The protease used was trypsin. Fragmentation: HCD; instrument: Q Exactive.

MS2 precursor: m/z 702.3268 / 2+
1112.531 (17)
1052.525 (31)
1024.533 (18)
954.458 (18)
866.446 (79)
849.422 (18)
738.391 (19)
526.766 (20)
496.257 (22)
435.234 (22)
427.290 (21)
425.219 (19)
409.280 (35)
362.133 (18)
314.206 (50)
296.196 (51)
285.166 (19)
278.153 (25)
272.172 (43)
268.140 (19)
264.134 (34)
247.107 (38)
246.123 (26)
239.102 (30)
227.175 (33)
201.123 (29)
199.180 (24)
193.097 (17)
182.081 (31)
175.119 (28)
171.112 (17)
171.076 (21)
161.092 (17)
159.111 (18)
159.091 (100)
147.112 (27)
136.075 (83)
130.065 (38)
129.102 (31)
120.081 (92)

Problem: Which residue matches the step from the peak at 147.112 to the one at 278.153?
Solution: gap=131.041; residue=methionine (M); residue mass=131.040

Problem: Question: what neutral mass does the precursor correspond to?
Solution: It is 1402.639 Da, since (m/z − 1.00728) × 2 gives that value.

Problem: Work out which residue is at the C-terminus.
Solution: Lysine, i.e. K.

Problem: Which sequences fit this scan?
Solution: QYSATDLEAFMK 99%

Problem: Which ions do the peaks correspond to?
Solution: y1 = 147.11 | y2 = 278.15 | y3 = 425.22 | y4 = 496.26 | y6 = 738.39 | y8 = 954.46 | y10 = 1112.53 | y1-H2O = 129.10 | b3-NH3 = 362.13 | a2 = 264.13 | Imm-F = 120.08 | Imm-Y = 136.08

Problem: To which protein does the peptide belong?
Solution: Regulatory protein zeste (apt-RB, D3DMD0), residues 45 to 56; number of other genes with the same peptide: 1.

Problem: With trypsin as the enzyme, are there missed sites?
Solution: Zero missed sites.

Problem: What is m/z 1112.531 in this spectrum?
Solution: Assignment for m/z 1112.531: y10, i.e. the last 10 residues (SATDLEAFMK), charge 1+.